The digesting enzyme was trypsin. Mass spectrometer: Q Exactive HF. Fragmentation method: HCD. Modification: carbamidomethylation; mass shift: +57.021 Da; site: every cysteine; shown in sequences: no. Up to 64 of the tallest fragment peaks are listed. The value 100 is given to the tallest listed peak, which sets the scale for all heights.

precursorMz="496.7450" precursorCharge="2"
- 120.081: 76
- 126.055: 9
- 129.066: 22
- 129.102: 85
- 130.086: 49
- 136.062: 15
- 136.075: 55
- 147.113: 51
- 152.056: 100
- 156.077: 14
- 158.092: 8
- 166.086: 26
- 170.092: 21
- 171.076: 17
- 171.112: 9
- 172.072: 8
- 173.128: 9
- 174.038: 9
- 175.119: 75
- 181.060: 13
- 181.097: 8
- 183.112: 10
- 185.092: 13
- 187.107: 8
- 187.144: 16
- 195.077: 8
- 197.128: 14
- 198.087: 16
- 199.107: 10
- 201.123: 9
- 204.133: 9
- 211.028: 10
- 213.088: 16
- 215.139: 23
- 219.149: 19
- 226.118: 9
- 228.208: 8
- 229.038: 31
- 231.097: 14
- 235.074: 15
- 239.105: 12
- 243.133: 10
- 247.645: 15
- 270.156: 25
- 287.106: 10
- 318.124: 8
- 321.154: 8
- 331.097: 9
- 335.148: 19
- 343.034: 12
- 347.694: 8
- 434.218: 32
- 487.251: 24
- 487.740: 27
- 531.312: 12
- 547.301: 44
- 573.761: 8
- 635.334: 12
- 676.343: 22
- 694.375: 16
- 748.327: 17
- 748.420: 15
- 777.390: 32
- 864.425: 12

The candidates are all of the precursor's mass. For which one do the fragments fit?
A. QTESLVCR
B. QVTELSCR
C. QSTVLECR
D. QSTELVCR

Answer: D
The matched b and y ions number 5 for A, 3 for B, 5 for C and 7 for D.

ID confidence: 0.99
Ion assignments:
175.119 y1
335.148 y2
434.218 y3
547.301 y4
676.343 y5
777.390 y6
864.425 y7
158.092 y1-NH3
318.124 y2-NH3
198.087 b2-H2O
487.740 precursor-H2O^2